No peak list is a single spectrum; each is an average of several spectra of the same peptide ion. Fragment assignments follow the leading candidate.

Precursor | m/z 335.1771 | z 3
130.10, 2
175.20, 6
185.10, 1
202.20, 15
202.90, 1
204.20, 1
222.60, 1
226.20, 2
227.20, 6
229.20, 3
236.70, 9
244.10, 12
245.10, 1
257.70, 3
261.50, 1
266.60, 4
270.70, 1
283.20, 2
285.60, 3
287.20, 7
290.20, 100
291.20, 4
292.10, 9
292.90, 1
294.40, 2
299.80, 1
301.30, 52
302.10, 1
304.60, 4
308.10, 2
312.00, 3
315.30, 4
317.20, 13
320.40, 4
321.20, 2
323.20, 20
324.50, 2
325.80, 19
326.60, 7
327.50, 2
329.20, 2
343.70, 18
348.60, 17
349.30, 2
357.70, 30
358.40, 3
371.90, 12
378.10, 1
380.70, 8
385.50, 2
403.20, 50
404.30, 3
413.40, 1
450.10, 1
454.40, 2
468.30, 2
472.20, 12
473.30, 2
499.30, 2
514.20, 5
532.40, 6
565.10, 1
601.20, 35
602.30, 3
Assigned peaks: 175.20 [y1 +R] | 290.20 [y2 +D] | 403.20 [y3 +I] | 202.20 [y3++] | 532.40 [y4 +E] | 380.70 [y6++ +LD] | 244.10 [b2 +SR] | 472.20 [b4 +LD] | 236.70 [b4++] | 601.20 [b5 +E] | 301.30 [b5++] | 357.70 [b6++ +I] | 371.90 [y6-H2O++] | 292.10 [b5-H2O++] | 348.60 [b6-H2O++] | 404.30 [y3 iso1] | 473.30 [b4 iso1] | 602.30 [b5 iso1]
Shortlist:
  SRLDEIDR [99%]
Modified residues: none
Chemical formula: C40H70N14O16
Calculated mass: 1002.5094 Da
Matched intensity: 69%
From protein: Flagellin (fliC, P04949)
Residues the ladder does not order: S1-R2, L3-D4

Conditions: Species of origin: Escherichia coli. For these spectra the fragmentation method was CID. The fragment scans are low resolution (about ±0.5 m/z).